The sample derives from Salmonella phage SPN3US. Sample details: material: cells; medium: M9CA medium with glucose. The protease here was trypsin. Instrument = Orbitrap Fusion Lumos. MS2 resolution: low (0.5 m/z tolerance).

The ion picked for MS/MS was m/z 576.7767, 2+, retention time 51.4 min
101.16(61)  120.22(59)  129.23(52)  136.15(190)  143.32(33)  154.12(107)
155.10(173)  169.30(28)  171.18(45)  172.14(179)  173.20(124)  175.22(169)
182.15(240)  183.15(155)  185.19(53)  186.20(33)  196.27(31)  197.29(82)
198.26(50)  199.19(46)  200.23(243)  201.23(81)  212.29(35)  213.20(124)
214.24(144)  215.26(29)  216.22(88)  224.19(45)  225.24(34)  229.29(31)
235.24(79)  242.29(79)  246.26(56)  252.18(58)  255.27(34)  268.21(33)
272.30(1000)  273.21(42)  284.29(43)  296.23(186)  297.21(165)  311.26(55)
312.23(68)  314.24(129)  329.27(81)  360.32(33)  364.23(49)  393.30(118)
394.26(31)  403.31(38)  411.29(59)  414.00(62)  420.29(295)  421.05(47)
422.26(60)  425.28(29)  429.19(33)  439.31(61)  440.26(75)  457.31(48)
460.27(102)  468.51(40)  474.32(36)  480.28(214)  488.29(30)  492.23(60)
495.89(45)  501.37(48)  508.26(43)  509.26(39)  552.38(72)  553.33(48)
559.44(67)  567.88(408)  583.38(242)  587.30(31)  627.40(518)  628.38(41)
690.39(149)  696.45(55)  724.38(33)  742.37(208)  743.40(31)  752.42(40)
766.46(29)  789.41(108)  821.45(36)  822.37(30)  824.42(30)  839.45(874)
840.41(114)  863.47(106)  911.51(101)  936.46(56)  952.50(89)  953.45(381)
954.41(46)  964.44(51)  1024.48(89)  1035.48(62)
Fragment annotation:
ion	m/z
y7+	839.45
y5+	627.40
precursor-H2O++	567.88
y8+	953.45
y7++	420.29
b2+	200.23
b2-H2O+	182.15
y4+	480.28
y6+	742.37
b3-H2O+	296.23
a2+	172.14
y1+	175.22
b3+	314.24
y3+ or b4-H2O+	393.30
y7+ isotope	840.41
y9+	1024.48
a1+	101.16
b4+	411.29
imm F	120.22
y2+	246.26
y8-NH3+	936.46
y8+ isotope	954.41
b5-H2O+	508.26
y5+ isotope	628.38
y7-H2O+	821.45
y6-H2O+	724.38
y2-NH3+	229.29
Top candidate: QANPDFSFAR (confident)
Calculated mass: 1151.5360 Da | Error: +2.5 ppm | Explained intensity: 46% | Backbone bonds with an ion: 8 of 9 | Protein: Uncharacterized protein (SPN3US_0039, G5DED2) | Residues: 51-60 | Measured neutral mass: 1151.539 Da